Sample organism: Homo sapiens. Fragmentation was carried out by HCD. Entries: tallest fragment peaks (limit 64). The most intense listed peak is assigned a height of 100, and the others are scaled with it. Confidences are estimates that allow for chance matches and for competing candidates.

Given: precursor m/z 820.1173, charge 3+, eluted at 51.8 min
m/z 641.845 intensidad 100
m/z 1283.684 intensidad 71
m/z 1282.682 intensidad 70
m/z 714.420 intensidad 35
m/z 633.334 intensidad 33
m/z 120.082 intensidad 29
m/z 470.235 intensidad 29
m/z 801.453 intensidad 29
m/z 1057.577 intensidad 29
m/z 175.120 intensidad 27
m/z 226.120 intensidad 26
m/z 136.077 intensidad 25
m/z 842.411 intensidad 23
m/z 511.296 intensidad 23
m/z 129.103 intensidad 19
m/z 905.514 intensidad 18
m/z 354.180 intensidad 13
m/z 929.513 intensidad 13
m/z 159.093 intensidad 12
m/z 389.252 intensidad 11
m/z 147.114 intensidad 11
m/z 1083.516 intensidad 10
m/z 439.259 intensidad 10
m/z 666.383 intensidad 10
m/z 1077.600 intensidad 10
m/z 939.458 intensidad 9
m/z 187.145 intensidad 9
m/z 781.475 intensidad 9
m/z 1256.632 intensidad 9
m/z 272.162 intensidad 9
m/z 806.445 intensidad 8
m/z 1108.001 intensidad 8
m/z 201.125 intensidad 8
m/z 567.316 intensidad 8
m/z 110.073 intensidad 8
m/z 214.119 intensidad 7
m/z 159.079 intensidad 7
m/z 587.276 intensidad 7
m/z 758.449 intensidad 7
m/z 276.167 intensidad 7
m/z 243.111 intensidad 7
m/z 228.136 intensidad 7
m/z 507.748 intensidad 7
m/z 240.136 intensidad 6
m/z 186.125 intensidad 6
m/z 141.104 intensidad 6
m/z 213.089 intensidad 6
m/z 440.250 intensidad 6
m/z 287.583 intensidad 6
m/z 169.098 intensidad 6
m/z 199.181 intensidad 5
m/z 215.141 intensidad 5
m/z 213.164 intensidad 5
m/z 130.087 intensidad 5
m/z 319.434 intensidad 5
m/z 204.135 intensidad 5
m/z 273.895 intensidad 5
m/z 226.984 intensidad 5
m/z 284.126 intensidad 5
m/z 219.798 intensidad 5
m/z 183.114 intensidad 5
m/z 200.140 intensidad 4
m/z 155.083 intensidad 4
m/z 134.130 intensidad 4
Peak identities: 175.120 y1 +R | 276.167 y2 +T | 389.252 y3 +L | 714.420 y6 +PLD | 801.453 y7 +S | 929.513 y8 +Q | 1057.577 y9 +Q | 1282.682 y11 +PQ | 641.845 y11++ | 159.079 b2 +TG | 272.162 b3 +L | 440.250 b5 +PA | 511.296 b6 +A | 1077.600 b12 | 186.125 y3-H2O++ | 633.334 y11-NH3++ | 141.104 internal-PA-CO | 169.098 internal-PA | 187.145 internal-LT-CO | 215.141 internal-LT | 226.120 internal-PQ | 228.136 internal-AGV | 240.136 internal-PAA | 354.180 internal-PQQ | 439.259 internal-PVLE | 567.316 internal-PVLEAG | 1283.684 y11 M+1
Sequences that fit:
  TGLPAAPVLEAGVPQQQSPLDLTR (prob. 0.99)
Calculated mass: 2457.3227 Da
Precursor error: +3.0 ppm
Neutral mass: 2457.330 Da